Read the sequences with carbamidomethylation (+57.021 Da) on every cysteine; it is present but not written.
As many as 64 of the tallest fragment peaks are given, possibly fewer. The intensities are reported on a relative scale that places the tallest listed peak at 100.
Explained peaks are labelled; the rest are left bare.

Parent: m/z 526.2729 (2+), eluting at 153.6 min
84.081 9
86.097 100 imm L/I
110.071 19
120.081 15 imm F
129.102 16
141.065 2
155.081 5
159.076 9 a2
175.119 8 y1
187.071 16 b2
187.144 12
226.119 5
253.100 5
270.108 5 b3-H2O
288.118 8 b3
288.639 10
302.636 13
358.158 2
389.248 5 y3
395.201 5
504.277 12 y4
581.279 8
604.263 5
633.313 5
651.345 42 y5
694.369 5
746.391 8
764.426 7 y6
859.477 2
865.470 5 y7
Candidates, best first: {"GETLFDTLR": 0.99}
Mods: none | Molecular formula: C46H74N12O16 | Theoretical neutral mass: 1050.5346 Da | Backbone bonds with an ion: 6 of 8 | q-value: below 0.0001 | From protein: Aspartate carbamoyltransferase catalytic subunit (pyrB, Q88D30) | Protein's organism: Pseudomonas putida | Precursor neutral mass: 1050.531 Da | Order taken from the database: G1-E2, T7-L8

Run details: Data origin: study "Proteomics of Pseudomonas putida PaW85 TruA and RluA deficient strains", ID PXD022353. The sample was prepared from Pseudomonas putida KT2440. Sample conditions: strain: PaW85 (KT2440 isogenic); material: whole cells; genotype: rluA deletion; medium: M9 glucose + casamino acids; time: mid-log phase. Enzyme: trypsin. MS used: LTQ Orbitrap XL.